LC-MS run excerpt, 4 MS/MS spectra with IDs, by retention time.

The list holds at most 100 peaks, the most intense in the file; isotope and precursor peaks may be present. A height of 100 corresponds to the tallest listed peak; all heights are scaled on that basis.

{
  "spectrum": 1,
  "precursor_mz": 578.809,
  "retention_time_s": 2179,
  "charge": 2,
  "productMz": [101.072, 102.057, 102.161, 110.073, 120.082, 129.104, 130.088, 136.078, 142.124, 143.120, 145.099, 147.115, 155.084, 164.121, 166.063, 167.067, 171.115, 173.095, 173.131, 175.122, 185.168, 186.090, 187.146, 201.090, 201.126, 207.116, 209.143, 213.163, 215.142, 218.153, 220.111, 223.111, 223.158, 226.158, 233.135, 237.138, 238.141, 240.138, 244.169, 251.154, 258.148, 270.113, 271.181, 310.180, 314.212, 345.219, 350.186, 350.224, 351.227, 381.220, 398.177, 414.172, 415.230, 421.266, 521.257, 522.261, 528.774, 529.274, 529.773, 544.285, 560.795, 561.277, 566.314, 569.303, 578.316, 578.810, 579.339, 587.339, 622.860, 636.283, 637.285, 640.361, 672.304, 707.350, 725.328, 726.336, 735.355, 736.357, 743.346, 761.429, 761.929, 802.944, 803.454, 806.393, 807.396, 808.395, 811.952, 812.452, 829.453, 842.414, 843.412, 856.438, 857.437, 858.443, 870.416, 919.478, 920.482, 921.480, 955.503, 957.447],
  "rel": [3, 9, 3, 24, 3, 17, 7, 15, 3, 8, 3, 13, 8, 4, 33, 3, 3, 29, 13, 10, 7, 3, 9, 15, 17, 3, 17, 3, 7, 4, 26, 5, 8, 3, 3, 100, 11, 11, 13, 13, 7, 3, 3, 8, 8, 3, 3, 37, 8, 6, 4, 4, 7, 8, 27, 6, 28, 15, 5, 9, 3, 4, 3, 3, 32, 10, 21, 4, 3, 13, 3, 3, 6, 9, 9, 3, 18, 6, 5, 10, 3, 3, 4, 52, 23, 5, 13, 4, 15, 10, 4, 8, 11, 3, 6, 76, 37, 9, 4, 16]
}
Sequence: VHLAVDTGMGR with an M+1 precursor (99%)
Modified residues: none
Order not shown by the fragments: T7-G10
Assigned peaks:
175.122  y1 +R
521.257  y5
636.283  y6 +D
735.355  y7 +V
806.393  y8 +A
919.478  y9 +L
528.774  y10²⁺ +H
237.138  b2 +VH
350.224  b3 +L
421.266  b4 +A
209.143  a2
569.303  p-H2O²⁺
143.120  internal AV-CO
171.115  internal AV
223.158  internal HL-CO
251.154  internal HL
110.073  imm. H
238.141  b2+i
351.227  b3+i
522.261  y5+i
529.274  y10²⁺+i
529.773  y10²⁺+2i
637.285  y6+i
736.357  y7+i
807.396  y8+i
808.395  y8+2i
920.482  y9+i
921.480  y9+2i

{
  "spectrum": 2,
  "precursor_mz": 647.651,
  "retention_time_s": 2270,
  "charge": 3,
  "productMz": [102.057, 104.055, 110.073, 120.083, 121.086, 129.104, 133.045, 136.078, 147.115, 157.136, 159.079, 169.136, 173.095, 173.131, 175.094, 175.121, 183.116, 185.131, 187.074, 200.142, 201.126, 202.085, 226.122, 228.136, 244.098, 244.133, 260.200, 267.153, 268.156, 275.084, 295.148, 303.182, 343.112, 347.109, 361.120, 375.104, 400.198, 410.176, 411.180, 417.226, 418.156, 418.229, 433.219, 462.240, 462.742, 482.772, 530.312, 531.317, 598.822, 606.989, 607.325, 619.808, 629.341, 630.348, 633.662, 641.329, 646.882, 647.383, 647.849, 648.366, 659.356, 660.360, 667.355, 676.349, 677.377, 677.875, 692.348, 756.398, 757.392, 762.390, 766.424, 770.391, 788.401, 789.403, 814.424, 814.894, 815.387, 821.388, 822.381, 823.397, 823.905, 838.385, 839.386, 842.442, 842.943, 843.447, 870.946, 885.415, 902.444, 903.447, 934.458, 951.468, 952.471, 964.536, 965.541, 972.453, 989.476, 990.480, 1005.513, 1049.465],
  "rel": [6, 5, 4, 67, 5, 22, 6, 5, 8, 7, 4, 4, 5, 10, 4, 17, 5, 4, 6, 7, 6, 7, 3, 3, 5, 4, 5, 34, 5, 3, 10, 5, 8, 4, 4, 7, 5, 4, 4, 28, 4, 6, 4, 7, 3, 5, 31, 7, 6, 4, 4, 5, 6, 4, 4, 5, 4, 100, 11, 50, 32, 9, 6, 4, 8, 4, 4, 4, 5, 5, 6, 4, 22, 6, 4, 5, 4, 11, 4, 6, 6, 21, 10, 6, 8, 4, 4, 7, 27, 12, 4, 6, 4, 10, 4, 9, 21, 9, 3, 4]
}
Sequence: FFDKEGNISNEEINQR with an M+1 precursor (99%)
Modified residues: none
Order not shown by the fragments: K4-N7
Assigned peaks:
175.121  y1 +R
303.182  y2 +Q
417.226  y3 +N
530.312  y4 +I
659.356  y5 +E
788.401  y6 +E
902.444  y7 +N
989.476  y8 +S
823.397  y14²⁺
295.148  b2 +FF
410.176  b3 +D
838.385  b7
951.468  b8 +I
400.198  y3-NH3
770.391  y6-H2O
885.415  y7-NH3
972.453  y8-NH3
814.894  y14-NH3²⁺
411.180  b7-NH3²⁺
267.153  a2
159.079  internal EG-CO
173.131  internal IS-CO
183.116  internal IS-H2O
187.074  internal EG
200.142  internal NI-CO
201.126  internal IS
202.085  internal SN
228.136  internal NI
244.098  internal NE
244.133  internal DK
102.057  imm. E
120.083  imm. F
121.086  imm. F+i
268.156  a2+i
418.229  y3+i
531.317  y4+i
660.360  y5+i
789.403  y6+i
823.905  y14²⁺+i
839.386  b7+i
903.447  y7+i
952.471  b8+i
990.480  y8+i

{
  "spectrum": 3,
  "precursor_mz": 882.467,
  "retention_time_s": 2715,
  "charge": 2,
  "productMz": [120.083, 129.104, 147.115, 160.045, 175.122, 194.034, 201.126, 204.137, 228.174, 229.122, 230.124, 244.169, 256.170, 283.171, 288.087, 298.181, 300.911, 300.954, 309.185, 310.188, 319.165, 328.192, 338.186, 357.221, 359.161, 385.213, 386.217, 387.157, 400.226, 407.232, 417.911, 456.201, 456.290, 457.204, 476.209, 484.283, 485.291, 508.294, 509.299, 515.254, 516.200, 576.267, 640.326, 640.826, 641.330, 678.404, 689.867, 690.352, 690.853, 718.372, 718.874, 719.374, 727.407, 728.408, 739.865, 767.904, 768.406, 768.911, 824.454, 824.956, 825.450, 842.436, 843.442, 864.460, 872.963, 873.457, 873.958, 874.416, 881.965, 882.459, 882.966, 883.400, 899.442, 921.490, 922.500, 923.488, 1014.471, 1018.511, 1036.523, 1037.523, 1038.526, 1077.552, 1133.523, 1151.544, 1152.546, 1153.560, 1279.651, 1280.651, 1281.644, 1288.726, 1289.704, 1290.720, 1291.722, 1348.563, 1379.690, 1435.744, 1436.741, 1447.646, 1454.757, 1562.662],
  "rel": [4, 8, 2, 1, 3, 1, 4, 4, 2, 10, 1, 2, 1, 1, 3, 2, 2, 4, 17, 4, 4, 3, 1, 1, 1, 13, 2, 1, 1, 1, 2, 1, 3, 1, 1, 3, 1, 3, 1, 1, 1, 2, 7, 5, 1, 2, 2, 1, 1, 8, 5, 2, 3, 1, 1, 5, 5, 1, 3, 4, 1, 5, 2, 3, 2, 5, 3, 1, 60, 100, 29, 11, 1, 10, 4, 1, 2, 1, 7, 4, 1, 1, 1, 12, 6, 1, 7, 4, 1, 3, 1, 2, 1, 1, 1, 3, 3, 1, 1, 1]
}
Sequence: DLVGVKDN(+0.98)GGEAVGLYR with an M+1 precursor (90%)
Modified residues: deamidation on N8
Order not shown by the fragments: G10-E11, A12-V13, G14-L15
Assigned peaks:
175.122  y1 +R
338.186  y2 +Y
508.294  y4 +GL
678.404  y6 +AV
864.460  y8 +GE
921.490  y9 +G
1036.523  y10 +N(+0.98)
1151.544  y11 +D
576.267  y11²⁺
1279.651  y12 +K
640.326  y12²⁺
689.867  y13²⁺ +V
1435.744  y14 +G
718.372  y14²⁺
767.904  y15²⁺ +V
824.454  y16²⁺ +L
229.122  b2 +DL
328.192  b3 +V
385.213  b4 +G
484.283  b5 +V
727.407  b7 +KD
842.436  b8 +N(+0.98)
1018.511  y10-H2O
1133.523  y11-H2O
201.126  a2
456.290  a5
872.963  p-H2O²⁺
873.457  p-NH3²⁺
881.965  p²⁺
228.174  internal VK
256.170  internal VGV
288.087  internal DN(+0.98)G
359.161  internal KDN(+0.98)
400.226  internal GVKD
230.124  b2+i
386.217  b4+i
485.291  b5+i
509.299  y4+i
640.826  y12²⁺+i
641.330  y12²⁺+2i
718.874  y14²⁺+i
719.374  y14²⁺+2i
728.408  b7+i
768.406  y15²⁺+i
768.911  y15²⁺+2i
824.956  y16²⁺+i
825.450  y16²⁺+2i
843.442  b8+i
873.958  p-NH3²⁺+i
882.459  p²⁺+i
882.966  p²⁺+2i
922.500  y9+i
1037.523  y10+i
1038.526  y10+2i
1152.546  y11+i
1280.651  y12+i
1281.644  y12+2i
1436.741  y14+i

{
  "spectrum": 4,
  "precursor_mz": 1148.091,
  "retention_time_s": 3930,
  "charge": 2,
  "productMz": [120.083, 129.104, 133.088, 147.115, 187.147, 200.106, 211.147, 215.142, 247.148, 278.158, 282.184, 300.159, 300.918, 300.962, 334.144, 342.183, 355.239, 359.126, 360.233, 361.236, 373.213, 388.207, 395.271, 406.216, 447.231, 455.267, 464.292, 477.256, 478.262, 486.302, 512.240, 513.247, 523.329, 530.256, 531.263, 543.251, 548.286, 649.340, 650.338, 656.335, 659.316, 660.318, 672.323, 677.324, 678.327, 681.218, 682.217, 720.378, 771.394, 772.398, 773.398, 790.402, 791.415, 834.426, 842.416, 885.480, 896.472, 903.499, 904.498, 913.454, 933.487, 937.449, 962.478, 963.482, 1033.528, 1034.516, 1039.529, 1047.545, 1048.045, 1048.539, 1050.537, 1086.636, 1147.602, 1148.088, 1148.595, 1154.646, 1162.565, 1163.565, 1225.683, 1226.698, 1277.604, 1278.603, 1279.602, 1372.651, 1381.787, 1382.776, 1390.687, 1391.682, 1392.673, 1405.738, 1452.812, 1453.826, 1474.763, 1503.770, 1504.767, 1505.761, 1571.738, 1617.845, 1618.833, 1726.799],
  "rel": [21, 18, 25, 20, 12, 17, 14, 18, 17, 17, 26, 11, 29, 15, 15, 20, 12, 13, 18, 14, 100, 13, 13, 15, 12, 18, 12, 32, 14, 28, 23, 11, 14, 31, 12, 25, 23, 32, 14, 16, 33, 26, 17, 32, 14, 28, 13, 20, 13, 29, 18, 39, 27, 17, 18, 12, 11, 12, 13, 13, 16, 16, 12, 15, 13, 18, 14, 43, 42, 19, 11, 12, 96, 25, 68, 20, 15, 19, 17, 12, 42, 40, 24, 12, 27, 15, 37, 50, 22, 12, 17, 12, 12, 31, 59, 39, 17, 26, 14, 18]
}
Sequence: TLEDAFIILDEAQNATAAQMK with an M+2 precursor (99%)
Modified residues: none
Order not shown by the fragments: T1-L2, E3-A5
Assigned peaks:
147.115  y1 +K
278.158  y2 +M
406.216  y3 +Q
477.256  y4 +A
548.286  y5 +A
649.340  y6 +T
720.378  y7 +A
834.426  y8 +N
962.478  y9 +Q
1033.528  y10 +A
1162.565  y11 +E
1277.604  y12 +D
1390.687  y13 +L
1503.770  y14 +I
215.142  b2 +TL
530.256  b5 +EDA
677.324  b6 +F
790.402  b7 +I
903.499  b8 +I
129.104  y1-H2O
388.207  y3-H2O
1372.651  y13-H2O
512.240  b5-H2O
659.316  b6-H2O
772.398  b7-H2O
885.480  b8-H2O
187.147  a2
334.144  internal DAF
447.231  internal DAFI
120.083  imm. F
478.262  y4+i
513.247  b5-H2O+i
531.263  b5+i
650.338  y6+i
660.318  b6-H2O+i
678.327  b6+i
773.398  b7-H2O+i
904.498  b8+i
963.482  y9+i
1163.565  y11+i
1278.603  y12+i
1279.602  y12+2i
1391.682  y13+i
1504.767  y14+i
1505.761  y14+2i

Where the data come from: Recorded for this sample: material: bacterial cells; medium: meat simulation medium; time: exponential growth phase. Digestion enzyme: trypsin. Instrument and fragmentation method: Q Exactive HF-X, HCD.